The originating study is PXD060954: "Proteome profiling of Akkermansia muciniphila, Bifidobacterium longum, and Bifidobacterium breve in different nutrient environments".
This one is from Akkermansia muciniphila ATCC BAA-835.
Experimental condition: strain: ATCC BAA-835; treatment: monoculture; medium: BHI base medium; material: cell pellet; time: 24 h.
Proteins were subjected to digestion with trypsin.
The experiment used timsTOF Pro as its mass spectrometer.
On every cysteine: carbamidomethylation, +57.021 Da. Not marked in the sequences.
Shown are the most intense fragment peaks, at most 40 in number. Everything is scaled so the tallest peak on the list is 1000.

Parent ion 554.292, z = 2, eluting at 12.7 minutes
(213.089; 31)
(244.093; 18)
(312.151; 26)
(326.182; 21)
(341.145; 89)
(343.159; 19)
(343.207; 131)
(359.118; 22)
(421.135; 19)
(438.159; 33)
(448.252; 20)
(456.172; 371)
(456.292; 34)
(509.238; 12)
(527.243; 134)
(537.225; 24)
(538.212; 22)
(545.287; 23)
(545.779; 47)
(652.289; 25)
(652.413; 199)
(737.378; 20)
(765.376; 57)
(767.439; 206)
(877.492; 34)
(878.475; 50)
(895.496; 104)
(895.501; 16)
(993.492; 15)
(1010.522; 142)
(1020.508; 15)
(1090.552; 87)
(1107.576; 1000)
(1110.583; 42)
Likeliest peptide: PDQDVPIPAR, 99%
Modifications: none
Explained intensity: 86%
Backbone bonds with an ion: 6 of 9
Source protein: Histone family protein DNA-binding protein (Amuc_0281, B2UMR7)
Protein positions: 70-79
Cleavage: one end was not made by the enzyme
Order not fixed by the main ion series: V5-P6, P8-R10
Fragment ions: b2 = 213.089, int DQ = 244.093, y3-NH3 = 326.182, b3 = 341.145, int QDV = 343.159, y3 = 343.207, int DQD = 359.118, b4-H2O = 438.159, y8^2 = 448.252, b4 = 456.172, y4 = 456.292, b5-H2O = 537.225, b5-NH3 = 538.212, parent-H2O^2 = 545.287, parent-NH3^2 = 545.779, b6 = 652.289, y6 = 652.413, a7 = 737.378, b7 = 765.376, y7 = 767.439, y8-H2O = 877.492, y8-NH3 = 878.475, y8 = 895.501, y9-NH3 = 993.492, y9 = 1010.522, parent = 1107.576